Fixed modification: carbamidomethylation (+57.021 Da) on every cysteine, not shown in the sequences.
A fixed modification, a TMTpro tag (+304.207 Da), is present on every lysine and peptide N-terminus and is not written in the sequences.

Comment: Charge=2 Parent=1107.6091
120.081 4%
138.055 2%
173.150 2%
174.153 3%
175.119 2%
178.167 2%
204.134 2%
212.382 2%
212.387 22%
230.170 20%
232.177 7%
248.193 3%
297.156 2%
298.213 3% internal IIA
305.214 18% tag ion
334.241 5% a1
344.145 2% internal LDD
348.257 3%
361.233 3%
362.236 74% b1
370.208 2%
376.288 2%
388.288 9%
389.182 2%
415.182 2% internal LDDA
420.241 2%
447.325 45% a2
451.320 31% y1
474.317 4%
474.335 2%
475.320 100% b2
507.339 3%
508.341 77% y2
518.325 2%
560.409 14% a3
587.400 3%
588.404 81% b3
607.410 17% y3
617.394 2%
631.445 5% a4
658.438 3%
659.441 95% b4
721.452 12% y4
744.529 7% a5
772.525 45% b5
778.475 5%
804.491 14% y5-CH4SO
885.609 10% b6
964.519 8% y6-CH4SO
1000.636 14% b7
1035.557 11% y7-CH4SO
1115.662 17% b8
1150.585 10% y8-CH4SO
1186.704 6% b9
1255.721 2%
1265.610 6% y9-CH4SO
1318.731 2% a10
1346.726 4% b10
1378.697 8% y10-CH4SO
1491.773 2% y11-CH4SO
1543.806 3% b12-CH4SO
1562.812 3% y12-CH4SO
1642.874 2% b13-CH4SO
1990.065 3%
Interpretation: GIIAILDDACM(ox)NVGK
Assignment confidence: very high
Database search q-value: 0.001
Organism: Rattus norvegicus
Precursor neutral mass: 2213.204 Da
Order not fixed by the main ion series: none

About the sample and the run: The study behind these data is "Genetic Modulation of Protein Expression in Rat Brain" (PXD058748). This one is from Rattus norvegicus. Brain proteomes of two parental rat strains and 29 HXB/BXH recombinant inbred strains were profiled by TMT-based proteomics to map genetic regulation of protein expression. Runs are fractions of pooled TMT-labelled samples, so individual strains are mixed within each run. Conditions of this sample: material: whole brain. Protein digestion was performed with trypsin. Acquisition details: instrument Orbitrap Fusion, fragmentation HCD.